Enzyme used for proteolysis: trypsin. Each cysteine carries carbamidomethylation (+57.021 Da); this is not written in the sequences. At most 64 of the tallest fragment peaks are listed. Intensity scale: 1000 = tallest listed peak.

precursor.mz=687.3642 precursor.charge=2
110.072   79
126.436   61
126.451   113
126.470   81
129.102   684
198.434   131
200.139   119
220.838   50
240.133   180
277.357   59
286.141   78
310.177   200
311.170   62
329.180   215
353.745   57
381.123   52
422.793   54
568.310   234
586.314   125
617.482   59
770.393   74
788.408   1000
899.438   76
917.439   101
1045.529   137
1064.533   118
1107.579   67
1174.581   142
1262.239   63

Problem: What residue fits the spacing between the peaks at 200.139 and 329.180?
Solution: Peak-to-peak difference 129.041; matches glutamate (E), residue mass 129.043.

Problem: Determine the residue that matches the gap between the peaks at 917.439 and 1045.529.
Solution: Difference 128.090, in line with lysine (K) (residue mass 128.095).

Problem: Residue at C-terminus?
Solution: Residue: lysine (K).

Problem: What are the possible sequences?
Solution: AKEKEPPFHYK
Certainty: 99%
Alternative assignments: none

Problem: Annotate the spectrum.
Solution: y_2 = 310.177; y_6 = 788.408; y_7 = 917.439; y_8 = 1045.529; y_9 = 1174.581; b_2 = 200.139; b_3 = 329.180; b_5 = 586.314; b_9 = 1064.533; y_1-18 = 129.102; y_7-18 = 899.438; b_3-18 = 311.170; b_5-18 = 568.310; immonium H = 110.072